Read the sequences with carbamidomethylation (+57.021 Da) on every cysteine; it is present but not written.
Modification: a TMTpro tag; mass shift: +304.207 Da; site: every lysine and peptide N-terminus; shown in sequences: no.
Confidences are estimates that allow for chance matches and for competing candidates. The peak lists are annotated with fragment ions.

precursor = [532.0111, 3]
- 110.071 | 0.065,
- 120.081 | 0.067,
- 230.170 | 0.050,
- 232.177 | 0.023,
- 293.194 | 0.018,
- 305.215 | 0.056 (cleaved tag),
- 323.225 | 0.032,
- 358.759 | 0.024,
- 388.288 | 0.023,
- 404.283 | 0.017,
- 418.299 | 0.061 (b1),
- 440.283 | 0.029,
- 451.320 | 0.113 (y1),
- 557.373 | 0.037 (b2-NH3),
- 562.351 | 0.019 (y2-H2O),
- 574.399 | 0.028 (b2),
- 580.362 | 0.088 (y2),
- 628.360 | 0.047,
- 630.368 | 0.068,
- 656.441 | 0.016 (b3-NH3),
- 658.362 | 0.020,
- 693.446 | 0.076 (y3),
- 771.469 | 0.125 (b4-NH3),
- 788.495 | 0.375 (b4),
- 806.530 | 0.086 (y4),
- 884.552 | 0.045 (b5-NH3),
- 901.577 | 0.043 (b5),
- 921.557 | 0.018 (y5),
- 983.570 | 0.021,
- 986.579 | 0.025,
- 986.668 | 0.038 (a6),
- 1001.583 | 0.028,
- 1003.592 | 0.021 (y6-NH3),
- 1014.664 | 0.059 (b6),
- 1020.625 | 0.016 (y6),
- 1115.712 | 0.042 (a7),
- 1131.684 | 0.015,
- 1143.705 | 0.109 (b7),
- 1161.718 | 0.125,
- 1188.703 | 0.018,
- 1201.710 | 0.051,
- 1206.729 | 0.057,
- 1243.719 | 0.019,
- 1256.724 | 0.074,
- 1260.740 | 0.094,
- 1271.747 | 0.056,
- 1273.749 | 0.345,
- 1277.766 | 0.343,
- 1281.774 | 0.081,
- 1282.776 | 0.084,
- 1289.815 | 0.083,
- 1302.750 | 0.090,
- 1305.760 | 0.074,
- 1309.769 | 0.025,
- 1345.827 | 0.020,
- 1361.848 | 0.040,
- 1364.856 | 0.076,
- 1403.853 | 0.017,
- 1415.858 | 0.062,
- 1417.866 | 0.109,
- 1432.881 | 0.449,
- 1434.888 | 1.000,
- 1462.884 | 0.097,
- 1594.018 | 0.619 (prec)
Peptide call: IRVDILEK (prob. 99%)
Theoretical neutral mass: 1593.0111 Da
Error: +0.2 ppm
Share of listed intensity explained: 34%
Source protein: Glutathione S-transferase (Gstm6, F7F2N4)
Location: 95-102
Observed mass: 1593.011 Da
Residues whose order the peaks leave open: none

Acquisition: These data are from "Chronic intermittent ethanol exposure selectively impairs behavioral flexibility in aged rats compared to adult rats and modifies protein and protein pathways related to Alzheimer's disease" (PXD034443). The sample derives from Rattus norvegicus. Conditions of this sample: material: hippocampus; time: aged (70 weeks old at start); tmt mix: ethanol gavage and water gavage rats; fraction: 13. Proteolysis was carried out with trypsin. MS used: Q Exactive HF.